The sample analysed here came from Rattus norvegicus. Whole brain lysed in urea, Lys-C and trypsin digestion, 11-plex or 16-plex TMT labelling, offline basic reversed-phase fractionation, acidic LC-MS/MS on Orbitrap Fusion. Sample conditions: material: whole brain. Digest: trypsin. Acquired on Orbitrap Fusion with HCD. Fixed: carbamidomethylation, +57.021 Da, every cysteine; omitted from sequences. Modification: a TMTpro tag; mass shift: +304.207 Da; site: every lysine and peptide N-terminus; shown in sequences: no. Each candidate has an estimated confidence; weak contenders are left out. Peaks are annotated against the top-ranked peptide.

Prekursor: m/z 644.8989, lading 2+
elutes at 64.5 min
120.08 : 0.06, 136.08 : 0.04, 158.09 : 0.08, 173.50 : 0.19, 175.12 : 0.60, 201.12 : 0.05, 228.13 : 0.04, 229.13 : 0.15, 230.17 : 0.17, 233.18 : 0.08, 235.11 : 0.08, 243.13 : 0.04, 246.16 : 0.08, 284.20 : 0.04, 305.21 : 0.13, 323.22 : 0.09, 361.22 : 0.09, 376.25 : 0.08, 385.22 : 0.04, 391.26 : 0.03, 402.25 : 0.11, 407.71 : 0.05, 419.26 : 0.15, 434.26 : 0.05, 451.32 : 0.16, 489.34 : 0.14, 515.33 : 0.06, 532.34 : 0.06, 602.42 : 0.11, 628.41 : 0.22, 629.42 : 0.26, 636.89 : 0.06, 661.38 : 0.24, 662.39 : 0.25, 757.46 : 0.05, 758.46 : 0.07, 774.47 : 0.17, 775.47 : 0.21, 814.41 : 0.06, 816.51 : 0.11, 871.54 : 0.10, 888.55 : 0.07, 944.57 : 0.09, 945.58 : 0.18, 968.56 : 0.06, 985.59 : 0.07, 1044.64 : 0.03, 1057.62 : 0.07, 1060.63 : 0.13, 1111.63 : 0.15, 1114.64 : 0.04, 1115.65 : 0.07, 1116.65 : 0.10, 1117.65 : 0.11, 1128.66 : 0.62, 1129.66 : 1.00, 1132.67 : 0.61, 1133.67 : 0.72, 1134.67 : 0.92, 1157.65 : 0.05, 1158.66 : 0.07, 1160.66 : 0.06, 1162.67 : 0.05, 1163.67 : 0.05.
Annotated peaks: 175.12 y1 +R | 246.16 y2 +A | 402.25 y4 +GV | 515.33 y5 +L | 628.41 y6 +L | 757.46 y7 +E | 419.26 b1 +N | 532.34 b2 +L | 661.38 b3 +E | 774.47 b4 +L | 944.57 b6 +LG | 158.09 y1-NH3 | 229.13 y2-NH3 | 385.22 y4-NH3 | 391.26 a1 | 228.13 int(GVA) | 284.20 int(LLG) | 305.21 intact tag
Match: NLELLGVAR (prob. 99%)
Mods: only the fixed ones; Chemical formula: C51[13C]7H102N14[15N]2O16; Calculated monoisotopic mass: 1287.7835 Da; Protein: Mitochondrial ribosomal protein L18 (Mrpl18, A0A8I6AV53); Neutral mass: 1287.783 Da